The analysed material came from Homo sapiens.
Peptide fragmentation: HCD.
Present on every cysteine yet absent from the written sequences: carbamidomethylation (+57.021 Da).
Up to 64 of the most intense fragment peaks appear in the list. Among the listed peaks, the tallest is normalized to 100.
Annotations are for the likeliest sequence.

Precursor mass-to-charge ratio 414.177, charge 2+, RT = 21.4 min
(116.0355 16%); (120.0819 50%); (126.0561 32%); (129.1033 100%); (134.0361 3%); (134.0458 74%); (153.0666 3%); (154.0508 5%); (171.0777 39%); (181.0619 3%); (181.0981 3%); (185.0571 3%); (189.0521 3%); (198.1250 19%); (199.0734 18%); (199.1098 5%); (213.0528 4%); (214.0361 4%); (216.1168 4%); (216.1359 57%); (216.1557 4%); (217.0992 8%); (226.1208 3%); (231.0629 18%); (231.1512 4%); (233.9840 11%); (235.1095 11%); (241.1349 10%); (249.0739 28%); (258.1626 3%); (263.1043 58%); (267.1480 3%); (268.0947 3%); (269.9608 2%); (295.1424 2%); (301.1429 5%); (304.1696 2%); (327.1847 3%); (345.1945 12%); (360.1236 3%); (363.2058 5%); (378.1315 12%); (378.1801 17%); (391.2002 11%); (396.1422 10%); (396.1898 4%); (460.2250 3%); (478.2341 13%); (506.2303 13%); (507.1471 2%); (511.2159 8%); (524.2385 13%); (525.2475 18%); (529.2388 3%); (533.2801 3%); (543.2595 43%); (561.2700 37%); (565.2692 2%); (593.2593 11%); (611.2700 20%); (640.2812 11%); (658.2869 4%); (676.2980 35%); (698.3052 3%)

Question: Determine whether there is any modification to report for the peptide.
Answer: No, none.

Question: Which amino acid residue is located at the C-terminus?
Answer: Aspartate, symbol D.

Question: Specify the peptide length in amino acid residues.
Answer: Number of residues: 7.

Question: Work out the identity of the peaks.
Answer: 134.0458 y1; 249.0739 y2; 396.1422 y3; 524.2385 y4; 611.2700 y5; 698.3052 y6; 116.0355 y1-H2O; 231.0629 y2-H2O; 378.1315 y3-H2O; 506.2303 y4-H2O; 593.2593 y5-H2O; 199.0734 b2-H2O; 561.2700 b5-H2O; 676.2980 b6-H2O; 345.1945 internal SKF-H2O; 363.2058 internal SKF; 391.2002 internal KFD; 478.2341 internal SKFD; 120.0819 immonium F

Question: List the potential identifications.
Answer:
1) ESSKFDD: 99%

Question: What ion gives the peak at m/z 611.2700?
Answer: The peak at m/z 611.2700 comes from y5, that is, the last 5 residues (SKFDD), charge 1+.